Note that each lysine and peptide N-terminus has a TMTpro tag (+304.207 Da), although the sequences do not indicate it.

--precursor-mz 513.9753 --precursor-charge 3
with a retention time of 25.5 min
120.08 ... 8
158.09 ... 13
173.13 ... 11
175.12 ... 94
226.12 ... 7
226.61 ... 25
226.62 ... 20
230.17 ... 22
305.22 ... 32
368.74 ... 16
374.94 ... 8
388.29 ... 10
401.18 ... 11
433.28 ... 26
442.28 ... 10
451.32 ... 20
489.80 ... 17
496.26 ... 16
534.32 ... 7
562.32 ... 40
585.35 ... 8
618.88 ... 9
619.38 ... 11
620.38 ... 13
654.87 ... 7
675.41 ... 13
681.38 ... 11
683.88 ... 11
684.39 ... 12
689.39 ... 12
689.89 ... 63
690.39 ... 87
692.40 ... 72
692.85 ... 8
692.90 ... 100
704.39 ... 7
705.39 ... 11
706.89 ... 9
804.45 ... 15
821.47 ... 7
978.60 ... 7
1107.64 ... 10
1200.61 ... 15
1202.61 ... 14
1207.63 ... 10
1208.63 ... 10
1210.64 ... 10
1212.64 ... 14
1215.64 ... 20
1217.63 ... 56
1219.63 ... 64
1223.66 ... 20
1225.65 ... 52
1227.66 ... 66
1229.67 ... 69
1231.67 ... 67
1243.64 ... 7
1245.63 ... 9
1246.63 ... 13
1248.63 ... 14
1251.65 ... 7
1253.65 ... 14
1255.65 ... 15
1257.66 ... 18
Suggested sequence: QEIEKER
Certainty: likely
Could also be: QELEKER (long shot)
The I/L forms fit the peaks equally well.
Measured neutral mass: 1538.904 Da
Peaks accounted for for the first candidate: 175.12 is y1; 562.32 is b2; 305.22 is whole tag; 433.28 is b1; 489.80 is y5²⁺; 368.74 is y3²⁺; 804.45 is b4; 675.41 is b3; 158.09 is y1-NH3; 619.38 is b5²⁺+i; 1107.64 is y6; 618.88 is b5²⁺; 534.32 is a2; 978.60 is y5

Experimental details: The material is from Mus musculus. The sample: run type: fraction series; material: neocortex; fraction: basic pH fraction 54. The proteins underwent trypsin digestion. Instrument: Orbitrap Exploris 480; fragmentation: HCD.